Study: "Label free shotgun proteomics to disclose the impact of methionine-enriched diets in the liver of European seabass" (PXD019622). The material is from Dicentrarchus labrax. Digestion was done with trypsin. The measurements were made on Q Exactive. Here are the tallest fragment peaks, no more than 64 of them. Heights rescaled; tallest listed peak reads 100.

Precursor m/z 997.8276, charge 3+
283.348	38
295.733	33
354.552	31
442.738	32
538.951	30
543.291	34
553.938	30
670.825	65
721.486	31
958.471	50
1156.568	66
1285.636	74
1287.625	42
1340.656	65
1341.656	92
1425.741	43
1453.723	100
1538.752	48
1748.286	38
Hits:
- RGTLDQLTESPSPAPTPSPTPMEELSPR | tentative, 60%
- another sequence or form | tentative, 40%
Observed mass: 2990.461 Da
What each peak is: 958.471 -> y8 | 1156.568 -> y10 | 1340.656 -> y12 | 670.825 -> y12++ | 1538.752 -> y14 | 543.291 -> b5 | 1285.636 -> b12 | 1453.723 -> b14 | 1425.741 -> a14 | 1341.656 -> y12 13C